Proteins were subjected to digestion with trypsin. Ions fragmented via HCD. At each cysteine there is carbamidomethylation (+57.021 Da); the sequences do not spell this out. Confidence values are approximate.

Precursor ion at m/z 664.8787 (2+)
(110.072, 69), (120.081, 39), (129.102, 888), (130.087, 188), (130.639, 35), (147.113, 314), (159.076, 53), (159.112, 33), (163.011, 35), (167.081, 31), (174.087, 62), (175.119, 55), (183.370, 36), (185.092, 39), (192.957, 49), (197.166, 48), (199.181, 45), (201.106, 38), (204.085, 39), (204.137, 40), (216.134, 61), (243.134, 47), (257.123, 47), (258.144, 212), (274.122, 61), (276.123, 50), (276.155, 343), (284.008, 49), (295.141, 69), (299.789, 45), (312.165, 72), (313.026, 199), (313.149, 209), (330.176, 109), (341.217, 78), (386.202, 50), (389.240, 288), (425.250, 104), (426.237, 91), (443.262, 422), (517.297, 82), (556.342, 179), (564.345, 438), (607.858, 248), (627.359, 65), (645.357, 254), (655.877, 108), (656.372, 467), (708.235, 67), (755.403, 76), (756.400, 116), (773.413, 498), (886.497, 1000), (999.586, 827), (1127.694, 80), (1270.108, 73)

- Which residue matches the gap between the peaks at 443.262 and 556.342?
  Subtraction gives 113.080, which matches the residue mass of leucine or isoleucine (L/I) (113.084).

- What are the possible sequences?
  [Carbamyl]-SAKLIQQQLEK
Probability: 99%

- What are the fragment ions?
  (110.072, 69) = ?, (120.081, 39) = ?, (129.102, 888) = y1-H2O, (130.087, 188) = y1-NH3, (130.639, 35) = ?, (147.113, 314) = y1, (159.076, 53) = ?, (159.112, 33) = ?, (163.011, 35) = ?, (167.081, 31) = ?, (174.087, 62) = a2, (175.119, 55) = ?, (183.370, 36) = ?, (185.092, 39) = ?, (192.957, 49) = ?, (197.166, 48) = ?, (199.181, 45) = ?, (201.106, 38) = ?, (204.085, 39) = ?, (204.137, 40) = ?, (216.134, 61) = ?, (243.134, 47) = int(LE), (257.123, 47) = int(QQ), (258.144, 212) = y2-H2O, (274.122, 61) = ?, (276.123, 50) = ?, (276.155, 343) = y2, (284.008, 49) = ?, (295.141, 69) = ?, (299.789, 45) = ?, (312.165, 72) = b3-H2O, (313.026, 199) = ?, (313.149, 209) = b3-NH3, (330.176, 109) = b3, (341.217, 78) = ?, (386.202, 50) = ?, (389.240, 288) = y3, (425.250, 104) = b4-H2O, (426.237, 91) = b4-NH3, (443.262, 422) = b4, (517.297, 82) = y4, (556.342, 179) = b5, (564.345, 438) = y9 2+, (607.858, 248) = ?, (627.359, 65) = ?, (645.357, 254) = y5, (655.877, 108) = precursor-H2O 2+, (656.372, 467) = precursor-NH3 2+, (708.235, 67) = ?, (755.403, 76) = y6-H2O, (756.400, 116) = ?, (773.413, 498) = y6, (886.497, 1000) = y7, (999.586, 827) = y8, (1127.694, 80) = ?, (1270.108, 73) = ?

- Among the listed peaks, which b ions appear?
  b3, b4 and b5.